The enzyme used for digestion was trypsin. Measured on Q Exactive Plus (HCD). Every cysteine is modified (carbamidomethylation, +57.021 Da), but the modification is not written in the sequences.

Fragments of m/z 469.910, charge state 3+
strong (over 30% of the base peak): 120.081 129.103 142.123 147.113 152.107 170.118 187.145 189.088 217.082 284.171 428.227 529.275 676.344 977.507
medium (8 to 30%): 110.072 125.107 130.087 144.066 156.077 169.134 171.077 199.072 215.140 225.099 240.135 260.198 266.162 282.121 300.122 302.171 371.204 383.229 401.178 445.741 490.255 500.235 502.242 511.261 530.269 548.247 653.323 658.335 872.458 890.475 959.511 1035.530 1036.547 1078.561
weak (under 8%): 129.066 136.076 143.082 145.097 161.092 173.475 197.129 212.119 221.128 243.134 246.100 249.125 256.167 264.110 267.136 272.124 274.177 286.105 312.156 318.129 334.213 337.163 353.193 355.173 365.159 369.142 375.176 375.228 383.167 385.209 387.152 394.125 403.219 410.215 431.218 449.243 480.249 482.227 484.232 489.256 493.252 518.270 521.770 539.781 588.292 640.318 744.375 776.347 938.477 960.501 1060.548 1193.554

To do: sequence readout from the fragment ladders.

The precursor ion at m/z 469.910 carries charge 3+, so its neutral mass is 1406.708 Da.

With water plus a proton (19.018) as the starting point, the y ladder from the C-terminus reads:
y1 147.113: +128.095 = K
y2 284.171: +137.058 = H
y3 371.204: +87.033 = S
y4 428.227: +57.023 = G
y5 529.275: +101.048 = T
y6 676.344: +147.069 = F
y? 890.475: +214.131 = possibly L/I + T
y? 977.507: +87.032 = S
y? 1078.561: +101.054 = T
Gap between the last y ion and the whole peptide (MH+): 329.15 = unidentified residues

The b series is read from the N-terminus and starts from a proton (1.007):
b2 215.140: +214.133 = possibly L/I + T
b4 431.218: +216.078 = possibly D + T, or E + S

Joining the ladders at b 215.140 and y 1078.561: 115.02 = D

Partial sequence: [gap 214.133]DTS[gap 214.131]FTGSHK.

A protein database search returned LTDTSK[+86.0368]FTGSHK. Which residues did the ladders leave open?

Gap 214.133 -> LT (214.132)
Gap 214.131 -> K[+86.0368] (214.132)
Its calculated mass is 1406.704 Da, and the precursor gives 1406.708.

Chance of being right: 0.90
Annotated peaks: y6 (676.344); a2 (187.145); y5 (529.275); y1-H2O (129.103); TD internal (217.082); y4 (428.227); y2 (284.171); TS internal (189.088); y1 (147.113); immonium F (120.081); y8 (977.507); immonium H (110.072); b2 (215.140); y7 (890.475); y6-H2O (658.335); TS-H2O internal (171.077); y1-NH3 (130.087); y2-H2O (266.162); y9 (1078.561); TD-H2O internal (199.072); y5-H2O (511.261); y3 (371.204); a3 (302.171); SH internal (225.099); b5-H2O (500.235); y7-H2O (872.458); TDT-H2O internal (300.122); GSH internal (282.121); y7++ (445.741); TGSH internal (383.167); TDT internal (318.129); y4-H2O (410.215); a4 (403.219); y8++ (489.256); b4 (431.218); y9++ (539.781); SK[+86.0368]F internal (449.243); b3-H2O (312.156); y8-H2O++ (480.249); b2-H2O (197.129); TS-CO internal (161.092); FT internal (249.125); y10-H2O++ (588.292); GSH-H2O internal (264.110); y9-H2O (1060.548); y3-H2O (353.193); FT-CO internal (221.128)